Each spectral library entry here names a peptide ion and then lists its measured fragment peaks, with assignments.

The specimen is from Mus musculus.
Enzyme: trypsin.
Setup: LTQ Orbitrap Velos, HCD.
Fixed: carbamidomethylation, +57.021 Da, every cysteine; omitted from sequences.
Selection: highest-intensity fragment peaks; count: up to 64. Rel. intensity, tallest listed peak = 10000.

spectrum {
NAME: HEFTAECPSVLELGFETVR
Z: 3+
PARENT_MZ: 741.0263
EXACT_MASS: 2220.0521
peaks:
153.066 [2084], 157.095 [1216], 158.092 [1337] [y1-NH3], 159.092 [2350], 167.082 [2494]
169.097 [1497], 175.118 [4878] [y1], 185.093 [1639], 197.130 [1163], 199.144 [2756]
209.128 [5591], 215.143 [1731], 227.139 [4563], 232.141 [3074], 243.136 [1234]
256.127 [1218], 266.151 [1125], 267.108 [2871] [b2], 277.118 [1512], 322.215 [3523]
327.113 [1161], 338.181 [2817], 345.227 [1399], 371.170 [1100], 375.236 [1810] [y3]
396.174 [1144], 414.191 [1393], 492.297 [1195], 497.217 [1128] [b4-H2O], 504.276 [1433] [y4]
586.262 [2515] [b5], 606.336 [4026], 651.343 [2788] [y5], 707.361 [1218], 708.366 [10000] [y6]
715.305 [5439] [b6], 735.378 [3164], 807.405 [1583], 808.408 [2588], 809.395 [3108] [y14-H2O²⁺]
821.450 [5459] [y7], 846.405 [1925], 847.373 [1383], 863.436 [5605], 875.332 [5029] [b7]
922.422 [1318], 923.437 [2844], 924.426 [4016], 950.489 [4307] [y8], 974.488 [1455]
975.459 [1121], 992.481 [4653], 1006.502 [1720], 1036.515 [2223], 1037.516 [3403]
1041.407 [2781] [b9-H2O], 1063.577 [4746] [y9], 1139.555 [6616], 1140.538 [5459], 1153.559 [2179]
1223.593 [1500], 1252.654 [1409], 1253.627 [1293], 1310.623 [3115]
}
Est. probability: 0.99

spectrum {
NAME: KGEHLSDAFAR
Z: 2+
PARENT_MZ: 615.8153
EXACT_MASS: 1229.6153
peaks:
86.097 [3921] [immonium L/I], 110.071 [5405] [immonium H], 112.087 [2032] [immonium R-NH3], 116.071 [1255], 120.081 [2333] [immonium F]
129.102 [3660], 130.086 [1124], 136.076 [10000], 158.092 [1915] [y1-NH3], 175.119 [8521] [y1]
185.166 [1394], 210.026 [3821], 223.159 [1232], 227.176 [1064], 235.144 [5410]
251.149 [1587] [int(HL)], 263.141 [1696], 267.106 [1541] [int(EH)], 322.188 [1637], 324.131 [2368] [int(GEH)]
423.201 [1281], 452.219 [1370] [b4], 458.726 [1212], 464.261 [6392] [y4], 666.318 [8794] [y6]
724.339 [1364], 779.408 [5259] [y7], 780.423 [1677], 837.399 [2039], 916.466 [2544] [y8]
966.432 [2507]
}
Est. probability: 0.99

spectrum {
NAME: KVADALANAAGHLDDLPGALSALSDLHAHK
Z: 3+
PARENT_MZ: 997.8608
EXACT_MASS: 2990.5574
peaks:
209.104 [1873], 211.144 [2573] [b2-NH3], 226.119 [3586] [int(PGA)], 258.110 [1655] [int(ADA)], 284.174 [2917] [y2]
294.182 [2742], 312.194 [3223], 339.202 [1534] [int(LPGA)], 355.208 [1885] [y3], 371.195 [1615]
414.236 [2056] [b4], 426.228 [1455], 481.210 [1498], 492.268 [2493] [y4], 538.238 [1650]
546.293 [1674], 560.297 [1678] [b12²⁺], 598.358 [1719] [b6], 605.348 [4331] [y5], 609.282 [1572]
637.329 [1696], 720.375 [1681] [y6], 731.870 [5879] [b15²⁺], 794.355 [2161], 795.384 [1935]
807.402 [2522] [y7], 812.403 [1599], 865.383 [2737], 895.502 [2329], 908.461 [1578]
920.474 [2205], 925.498 [1730] [b10], 978.454 [1711], 982.529 [2529] [b11], 983.517 [1490]
991.531 [2234] [y9], 992.516 [1541] [b21-NH3²⁺], 1049.490 [2036], 1062.577 [2178], 1063.536 [1471]
1078.552 [4133] [y10], 1079.535 [2732], 1120.556 [1455], 1133.584 [2449], 1134.562 [2152]
1164.510 [1562], 1183.594 [1976], 1184.589 [3008], 1191.638 [2489] [y11], 1235.573 [2893]
1236.559 [1747], 1270.628 [1715], 1319.679 [2396], 1384.705 [1926], 1398.735 [1925] [y14-H2O]
1416.770 [10000] [y14], 1417.735 [6904], 1462.714 [1801] [b15], 1470.740 [1461], 1471.717 [2520]
1529.791 [1604], 1572.766 [3052], 1575.793 [1792] [b16], 1576.767 [1787]
}
Est. probability: 0.99